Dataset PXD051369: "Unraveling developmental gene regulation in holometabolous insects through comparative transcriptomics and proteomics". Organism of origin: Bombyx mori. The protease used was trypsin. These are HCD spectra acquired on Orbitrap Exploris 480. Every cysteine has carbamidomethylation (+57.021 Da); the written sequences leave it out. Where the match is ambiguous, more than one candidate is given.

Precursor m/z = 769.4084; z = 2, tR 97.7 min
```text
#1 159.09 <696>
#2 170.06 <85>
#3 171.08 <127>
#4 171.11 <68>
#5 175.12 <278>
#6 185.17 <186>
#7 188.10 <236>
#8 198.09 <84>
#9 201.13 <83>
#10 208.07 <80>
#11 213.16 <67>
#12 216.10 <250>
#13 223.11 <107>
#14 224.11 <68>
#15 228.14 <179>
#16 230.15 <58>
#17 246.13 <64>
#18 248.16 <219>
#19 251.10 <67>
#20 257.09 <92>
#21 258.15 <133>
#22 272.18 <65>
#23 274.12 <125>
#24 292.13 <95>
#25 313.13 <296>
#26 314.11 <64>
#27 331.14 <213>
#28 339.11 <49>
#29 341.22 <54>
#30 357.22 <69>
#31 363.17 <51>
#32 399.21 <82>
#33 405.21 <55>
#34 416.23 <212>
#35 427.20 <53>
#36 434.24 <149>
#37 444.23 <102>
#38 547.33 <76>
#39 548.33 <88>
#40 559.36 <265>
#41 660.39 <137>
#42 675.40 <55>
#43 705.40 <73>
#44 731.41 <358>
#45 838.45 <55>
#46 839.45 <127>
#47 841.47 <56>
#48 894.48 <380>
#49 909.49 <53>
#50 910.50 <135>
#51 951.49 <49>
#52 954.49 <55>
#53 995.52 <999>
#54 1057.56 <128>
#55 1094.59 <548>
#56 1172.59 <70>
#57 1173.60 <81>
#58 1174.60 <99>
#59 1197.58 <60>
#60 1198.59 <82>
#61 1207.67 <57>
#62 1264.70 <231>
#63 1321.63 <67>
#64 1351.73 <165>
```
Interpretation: WSGLVTYGDTALVR
Probability: 99%
Could also be: -
PTMs: none; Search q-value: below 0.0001; Precursor neutral mass: 1536.802 Da; Order not fixed by the main ion series: G8-D9, T10-V13
Interpreted peaks: 159.09: immonium W; 171.11: internal GL; 175.12: y1; 185.17: internal LV-CO; 201.13: internal VT; 213.16: internal LV; 246.13: a2; 258.15: internal SGL; 274.12: b2; 313.13: b3-H2O; 331.14: b3; 357.22: internal SGLV; 416.23: a4; 444.23: b4; 559.36: y5; 731.41: y7; 894.48: y8; 995.52: y9; 1094.59: y10; 1207.67: y11; 1264.70: y12; 1351.73: y13